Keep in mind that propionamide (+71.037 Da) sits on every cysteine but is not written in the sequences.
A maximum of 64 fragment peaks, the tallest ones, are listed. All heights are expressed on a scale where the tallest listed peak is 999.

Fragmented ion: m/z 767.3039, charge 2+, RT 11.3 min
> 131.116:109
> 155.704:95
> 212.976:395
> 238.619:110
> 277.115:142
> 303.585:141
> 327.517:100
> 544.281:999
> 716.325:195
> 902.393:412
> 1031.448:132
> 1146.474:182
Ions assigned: y5 at 544.281 | y7 at 716.325 | y9 at 902.393 | y10 at 1031.448 | y11 at 1146.474
Likeliest peptide: GSDQDEGEGDPSQGR
Confidence: probable, 90%
Elemental formula: C57H88N20O30; Calculated mass: 1532.5975 Da; Explained intensity: 64%; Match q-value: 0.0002

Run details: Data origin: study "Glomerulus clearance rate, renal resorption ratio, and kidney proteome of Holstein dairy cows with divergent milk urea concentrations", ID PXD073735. Sample from Bos taurus. The sample: strain: German Holstein; material: kidney cortex and medulla; medium: total mixed ration, 15% crude protein. Peptides were produced with trypsin as the protease. Mass spectrometer: Q Exactive HF.